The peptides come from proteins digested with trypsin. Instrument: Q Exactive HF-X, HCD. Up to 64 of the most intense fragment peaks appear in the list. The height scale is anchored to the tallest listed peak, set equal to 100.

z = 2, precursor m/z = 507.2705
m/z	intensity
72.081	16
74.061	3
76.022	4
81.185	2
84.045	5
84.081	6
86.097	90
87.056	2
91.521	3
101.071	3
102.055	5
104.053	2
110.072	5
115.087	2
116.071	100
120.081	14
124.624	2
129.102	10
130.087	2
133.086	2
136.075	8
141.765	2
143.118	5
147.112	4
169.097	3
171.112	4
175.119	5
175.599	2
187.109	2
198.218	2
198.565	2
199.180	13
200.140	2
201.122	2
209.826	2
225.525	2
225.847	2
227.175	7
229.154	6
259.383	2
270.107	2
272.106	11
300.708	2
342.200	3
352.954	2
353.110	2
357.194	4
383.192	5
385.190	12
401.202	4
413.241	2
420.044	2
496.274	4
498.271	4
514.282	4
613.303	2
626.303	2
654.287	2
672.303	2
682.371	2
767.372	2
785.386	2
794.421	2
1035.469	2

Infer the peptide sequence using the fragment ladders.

The precursor is at m/z 507.2705, its charge is 2+, and its neutral mass is 1012.526 Da.

b ions: N-terminus first, starting mass one proton (1.007):
b2 227.175: +226.168 = maybe L/I + L/I
b3 342.200: +115.025 = D
b4 413.241: +71.041 = A
b5 514.282: +101.041 = T
b7 682.371: +168.089 = maybe A + P; order not shown
b8 785.386: +103.015 = C
Subtracting water and the last b ion from MH+: 210.14 = maybe L/I + P; order not shown

Putting the steps together: [gap 226.168]DAT[gap 168.089]C[gap 210.14]. This is not a full sequence.

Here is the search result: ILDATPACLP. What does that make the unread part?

IL weighs 226.168, for the gap of 226.168.
PA weighs 168.090, for the gap of 168.089.
LP weighs 210.137, for the gap of 210.14.
Its calculated mass is 1012.526 Da, and the precursor gives 1012.526.

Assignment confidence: 99%
Fragment matches: 116.071 -> y(1)+, 229.154 -> y(2)+, 227.175 -> b(2)+, 342.200 -> b(3)+, 413.241 -> b(4)+, 514.282 -> b(5)+, 682.371 -> b(7)+, 785.386 -> b(8)+, 385.190 -> y(4)-H2O+, 496.274 -> b(5)-H2O+, 767.372 -> b(8)-H2O+, 199.180 -> a(2)+, 498.271 -> p-H2O++, 169.097 -> internal PA, 272.106 -> internal PAC, 401.202 -> internal LDAT, 74.061 -> immonium T, 86.097 -> immonium L/I